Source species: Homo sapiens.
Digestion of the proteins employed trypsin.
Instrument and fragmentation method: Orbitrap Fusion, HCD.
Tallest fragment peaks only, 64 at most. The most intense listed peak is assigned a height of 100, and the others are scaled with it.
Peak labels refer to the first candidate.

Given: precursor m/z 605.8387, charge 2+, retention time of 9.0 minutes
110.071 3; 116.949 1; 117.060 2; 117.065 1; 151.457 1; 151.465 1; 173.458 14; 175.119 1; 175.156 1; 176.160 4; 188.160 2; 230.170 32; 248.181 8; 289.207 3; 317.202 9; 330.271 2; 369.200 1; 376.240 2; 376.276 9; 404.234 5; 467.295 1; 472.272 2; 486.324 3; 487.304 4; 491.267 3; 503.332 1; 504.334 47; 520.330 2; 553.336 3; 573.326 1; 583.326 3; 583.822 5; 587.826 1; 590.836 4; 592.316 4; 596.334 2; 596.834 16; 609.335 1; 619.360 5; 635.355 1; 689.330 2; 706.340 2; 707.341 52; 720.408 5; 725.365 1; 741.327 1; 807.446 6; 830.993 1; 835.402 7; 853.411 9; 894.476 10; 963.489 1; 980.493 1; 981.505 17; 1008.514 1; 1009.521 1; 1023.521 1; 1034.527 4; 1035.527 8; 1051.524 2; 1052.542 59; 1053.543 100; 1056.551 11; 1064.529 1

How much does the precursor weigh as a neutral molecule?
With 1.00728 as the proton mass, (m/z − 1.00728) × 2 = 1209.663 Da.

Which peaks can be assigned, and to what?
376.276: y1 +K[TMT6plex]; 504.334: y2 +Q; 619.360: y3 +D; 720.408: y4 +T; 807.446: y5 +S; 894.476: y6 +S; 317.202: b1 +[TMT6plex]-S; 404.234: b2 +S; 491.267: b3 +S; 592.316: b4 +T; 707.341: b5 +D; 835.402: b6 +Q; 486.324: y2-H2O; 487.304: y2-NH3; 689.330: b5-H2O; 289.207: a1; 376.240: a2; 596.834: parent-H2O^2; 230.170: intact tag

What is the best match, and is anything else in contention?
[TMT6plex]-SSSTDQK[TMT6plex]
Conf.: very high

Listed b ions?
b1, b2, b3, b4, b5 and b6.

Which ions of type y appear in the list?
y1, y2, y3, y4, y5 and y6.

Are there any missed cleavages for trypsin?
Zero.

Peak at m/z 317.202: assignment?
The ion b1 gives the peak at m/z 317.202; it corresponds to the first residue (S), charge 1+.